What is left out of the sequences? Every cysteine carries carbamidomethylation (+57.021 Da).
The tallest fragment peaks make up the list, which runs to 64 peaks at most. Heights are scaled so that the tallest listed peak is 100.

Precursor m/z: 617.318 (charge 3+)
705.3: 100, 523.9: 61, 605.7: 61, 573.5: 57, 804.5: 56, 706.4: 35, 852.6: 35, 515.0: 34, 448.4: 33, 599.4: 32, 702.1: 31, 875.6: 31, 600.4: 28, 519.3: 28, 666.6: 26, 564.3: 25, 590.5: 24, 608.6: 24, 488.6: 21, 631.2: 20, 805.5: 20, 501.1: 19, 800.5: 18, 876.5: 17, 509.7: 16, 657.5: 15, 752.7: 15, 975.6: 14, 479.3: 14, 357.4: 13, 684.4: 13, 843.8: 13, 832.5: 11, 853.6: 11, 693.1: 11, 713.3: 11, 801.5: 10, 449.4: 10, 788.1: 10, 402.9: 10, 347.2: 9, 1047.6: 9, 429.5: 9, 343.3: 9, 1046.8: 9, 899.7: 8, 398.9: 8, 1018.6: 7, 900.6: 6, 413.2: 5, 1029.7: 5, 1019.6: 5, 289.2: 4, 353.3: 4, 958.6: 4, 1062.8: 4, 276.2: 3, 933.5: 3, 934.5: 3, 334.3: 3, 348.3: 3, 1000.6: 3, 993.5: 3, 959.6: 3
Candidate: TLKGETTTE[Methyl]AVDAATAEK (good, 90%)
Modified residues: methylation on E9
Elemental formula: C77H132N20O32
Calculated mass: 1848.9317 Da
Bond coverage: 11 of 17
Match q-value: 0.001
Annotation:
m/z 276.2: y2
m/z 343.3: b3
m/z 347.2: y3
m/z 353.3: y7 2+
m/z 402.9: y8 2+
m/z 429.5: y9-H2O 2+
m/z 448.4: y4
m/z 449.4: y4 iso1
m/z 488.6: b9 2+
m/z 515.0: b10-H2O 2+
m/z 519.3: y5
m/z 523.9: b10 2+
m/z 573.5: b11 2+
m/z 590.5: y6
m/z 631.2: b12 2+
m/z 657.5: b13-H2O 2+
m/z 666.6: b13 2+
m/z 693.1: b14-H2O 2+
m/z 702.1: b14 2+
m/z 705.3: y7
m/z 706.4: y7 iso1
m/z 752.7: b15 2+
m/z 788.1: b16 2+
m/z 804.5: y8
m/z 805.5: y8 iso1
m/z 832.5: b8
m/z 852.6: b17 2+
m/z 875.6: y9
m/z 876.5: y9 iso1
m/z 958.6: b9-NH3
m/z 959.6: b9-NH3 iso1
m/z 975.6: b9
m/z 1000.6: y10-H2O
m/z 1018.6: y10
m/z 1019.6: y10 iso1
m/z 1029.7: b10-NH3
m/z 1046.8: b10

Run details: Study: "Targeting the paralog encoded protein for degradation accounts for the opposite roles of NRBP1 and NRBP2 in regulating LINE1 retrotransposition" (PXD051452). Sampled organism(s): Homo sapiens. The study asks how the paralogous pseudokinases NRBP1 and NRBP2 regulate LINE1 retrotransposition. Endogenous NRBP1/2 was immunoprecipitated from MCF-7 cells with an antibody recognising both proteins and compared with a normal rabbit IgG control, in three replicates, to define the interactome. Conditions of this sample: strain: MCF-7; material: cells; extract: immunoprecipitate, in-gel trypsin digest. The proteins were cleaved with trypsin. Fragments were measured at unit resolution, so match them within 0.5 m/z.